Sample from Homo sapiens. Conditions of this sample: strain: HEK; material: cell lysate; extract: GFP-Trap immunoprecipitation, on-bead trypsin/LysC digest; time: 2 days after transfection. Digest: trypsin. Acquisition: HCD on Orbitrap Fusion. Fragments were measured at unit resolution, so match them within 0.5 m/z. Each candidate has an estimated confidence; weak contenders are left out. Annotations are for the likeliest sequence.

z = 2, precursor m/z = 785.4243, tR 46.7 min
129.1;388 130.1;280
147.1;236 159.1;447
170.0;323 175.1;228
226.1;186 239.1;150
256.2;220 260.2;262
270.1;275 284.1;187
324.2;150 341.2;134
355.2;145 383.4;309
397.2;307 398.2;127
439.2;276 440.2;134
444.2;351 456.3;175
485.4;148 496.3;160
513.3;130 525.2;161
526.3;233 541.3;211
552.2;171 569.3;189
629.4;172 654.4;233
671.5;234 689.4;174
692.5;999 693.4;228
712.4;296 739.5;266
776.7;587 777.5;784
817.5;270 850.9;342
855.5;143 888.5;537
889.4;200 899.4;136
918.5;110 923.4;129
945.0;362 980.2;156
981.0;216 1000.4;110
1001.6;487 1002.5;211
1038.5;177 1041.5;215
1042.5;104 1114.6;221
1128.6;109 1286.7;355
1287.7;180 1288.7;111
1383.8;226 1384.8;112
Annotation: y1-H2O 129.1 | y1 147.1 | a2 256.2 | y2 260.2 | b2 284.1 | b3 341.2 | y3 397.2 | b4 456.3 | y4 526.3 | a5 541.3 | b5 569.3 | y5 654.4 | y12(2+) 692.5 | b12(2+) 712.4 | precursor-H2O(2+) 776.7 | y6 817.5 | y7 888.5 | y7 iso1 889.4 | y8 1001.6 | y8 iso1 1002.5 | y9 1114.6 | y11 1286.7 | y11 iso1 1287.7 | y12 1383.8 | y12 iso1 1384.8
ID: WPGDILAYKEHLK (0.99)
Modifications: none
Calculated mass: 1568.8351 Da
Backbone bonds with an ion: 12 of 12
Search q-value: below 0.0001
Source protein: ATP-binding cassette sub-family F member 2 (ABCF2, Q9UG63)
Residues: 594-606
Measured neutral mass: 1568.834 Da
Order taken from the database: none